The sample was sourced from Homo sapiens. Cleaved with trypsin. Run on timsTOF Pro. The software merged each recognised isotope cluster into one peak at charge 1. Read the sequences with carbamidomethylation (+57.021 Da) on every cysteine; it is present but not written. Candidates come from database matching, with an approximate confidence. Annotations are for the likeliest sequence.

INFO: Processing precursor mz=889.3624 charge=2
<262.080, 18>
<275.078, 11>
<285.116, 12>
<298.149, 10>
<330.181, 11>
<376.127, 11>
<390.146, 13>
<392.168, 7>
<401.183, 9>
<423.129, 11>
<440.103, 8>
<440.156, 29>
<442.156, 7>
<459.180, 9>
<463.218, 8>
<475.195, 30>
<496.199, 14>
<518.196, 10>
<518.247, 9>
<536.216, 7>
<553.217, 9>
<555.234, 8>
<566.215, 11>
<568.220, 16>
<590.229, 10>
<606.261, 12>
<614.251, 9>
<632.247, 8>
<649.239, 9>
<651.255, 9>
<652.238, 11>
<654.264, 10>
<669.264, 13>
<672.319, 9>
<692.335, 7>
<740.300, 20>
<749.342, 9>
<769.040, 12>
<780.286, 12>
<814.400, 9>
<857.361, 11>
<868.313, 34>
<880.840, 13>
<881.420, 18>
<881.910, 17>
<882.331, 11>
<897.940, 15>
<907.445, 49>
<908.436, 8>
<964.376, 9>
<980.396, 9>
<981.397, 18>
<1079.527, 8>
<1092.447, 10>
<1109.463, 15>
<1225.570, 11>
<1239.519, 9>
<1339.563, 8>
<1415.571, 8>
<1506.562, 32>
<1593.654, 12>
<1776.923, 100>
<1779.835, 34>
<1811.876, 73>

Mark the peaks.
y3 = 440.156, y4 = 568.220, y5 = 669.264, y6 = 740.300, b3 = 376.127, b4 = 475.195, b5 = 590.229, b7 = 868.313, b8 = 981.397, b10 = 1109.463, y3-17 = 423.129, y5-18 = 651.255, y5-17 = 652.238, y7-17 = 780.286, b8-17 = 964.376, precursor-17(2+) = 880.840, internal TQC = 390.146

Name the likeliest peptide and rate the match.
#1 TCNVDYDIGATQCNF [0.99]